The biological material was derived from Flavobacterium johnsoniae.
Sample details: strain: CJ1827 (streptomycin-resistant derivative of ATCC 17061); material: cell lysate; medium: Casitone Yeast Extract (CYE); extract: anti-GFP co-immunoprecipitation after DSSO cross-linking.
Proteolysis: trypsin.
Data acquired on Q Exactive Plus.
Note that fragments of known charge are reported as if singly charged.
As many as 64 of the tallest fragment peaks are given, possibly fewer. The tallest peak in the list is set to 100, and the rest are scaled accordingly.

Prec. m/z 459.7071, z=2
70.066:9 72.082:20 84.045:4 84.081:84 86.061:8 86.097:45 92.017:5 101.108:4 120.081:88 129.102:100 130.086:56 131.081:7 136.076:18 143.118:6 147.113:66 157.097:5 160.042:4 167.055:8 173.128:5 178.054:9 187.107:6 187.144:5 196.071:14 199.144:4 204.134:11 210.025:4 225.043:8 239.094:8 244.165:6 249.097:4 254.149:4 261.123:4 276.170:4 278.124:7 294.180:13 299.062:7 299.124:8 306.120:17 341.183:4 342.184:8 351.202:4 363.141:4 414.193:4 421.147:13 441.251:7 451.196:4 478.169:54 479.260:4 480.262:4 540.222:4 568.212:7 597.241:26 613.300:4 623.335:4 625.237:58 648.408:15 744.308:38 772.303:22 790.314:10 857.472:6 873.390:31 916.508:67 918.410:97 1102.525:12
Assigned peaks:
- 147.113: y_1 +K
- 294.180: y_2 +F
- 441.251: y_3 +F
- 478.169: b_4
- 625.237: b_5 +F
- 772.303: b_6 +F
- 129.102: y_1-H2O
- 130.086: y_1-NH3
- 276.170: y_2-H2O
- 597.241: a_5
- 744.308: a_6
- 451.196: p-NH3++
- 918.410: p
- 84.045: imm Q-NH3
- 84.081: imm K-NH3
- 101.108: imm K
- 120.081: imm F
ID: DSQM[+15.9949]FFK
Conf.: 70%
Measured neutral mass: 917.400 Da